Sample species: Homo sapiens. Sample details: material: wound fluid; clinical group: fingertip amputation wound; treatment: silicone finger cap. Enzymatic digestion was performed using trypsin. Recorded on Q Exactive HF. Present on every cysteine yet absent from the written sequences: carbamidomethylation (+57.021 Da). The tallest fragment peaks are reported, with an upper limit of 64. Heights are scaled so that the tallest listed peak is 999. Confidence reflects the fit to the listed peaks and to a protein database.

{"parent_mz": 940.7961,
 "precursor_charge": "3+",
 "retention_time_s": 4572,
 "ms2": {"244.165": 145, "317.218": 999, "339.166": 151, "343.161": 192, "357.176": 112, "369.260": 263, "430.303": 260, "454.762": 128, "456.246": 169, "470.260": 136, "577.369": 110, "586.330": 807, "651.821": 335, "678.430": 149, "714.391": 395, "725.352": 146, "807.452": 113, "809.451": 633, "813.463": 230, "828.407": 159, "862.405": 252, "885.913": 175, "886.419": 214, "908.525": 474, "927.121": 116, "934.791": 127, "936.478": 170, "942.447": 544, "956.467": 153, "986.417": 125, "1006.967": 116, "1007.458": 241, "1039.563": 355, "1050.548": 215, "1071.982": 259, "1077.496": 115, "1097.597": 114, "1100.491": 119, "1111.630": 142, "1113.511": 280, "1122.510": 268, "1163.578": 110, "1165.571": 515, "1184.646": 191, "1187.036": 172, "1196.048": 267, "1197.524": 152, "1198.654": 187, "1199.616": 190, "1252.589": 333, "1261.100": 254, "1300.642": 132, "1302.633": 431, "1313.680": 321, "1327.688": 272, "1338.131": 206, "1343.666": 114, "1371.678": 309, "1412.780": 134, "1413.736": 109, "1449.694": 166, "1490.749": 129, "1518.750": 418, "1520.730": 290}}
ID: LVRPEVDVMCTAFHDNEETFLK[Acetyl]K - more likely than not or LVRPEVDVMCTAFHDNEETFLKK[Acetyl] - less likely
Taxon: Homo sapiens; Measured neutral mass: 2819.366 Da
Matched peaks for the first candidate: y2 (317.22) | y3 (430.30) | y4 (577.37) | y5 (678.43) | y6 (807.45) | y8 (1050.55) | y9 (1165.57) | y10 (1302.63) | y10++ (651.82) | y11 (1449.69) | y11++ (725.35) | y12 (1520.73) | y18++ (1113.51) | b3 (369.26) | b7 (809.45) | b8 (908.53) | b8++ (454.76) | b9 (1039.56) | b11 (1300.64) | b12 (1371.68) | b13 (1518.75) | b14++ (828.41) | b15++ (885.91) | b17++ (1007.46) | b18++ (1071.98) | b19++ (1122.51) | b20++ (1196.05) | b21++ (1252.59) | b20-H2O++ (1187.04) | a13 (1490.75) | precursor-H2O+++ (934.79) | b15++ 13C (886.42)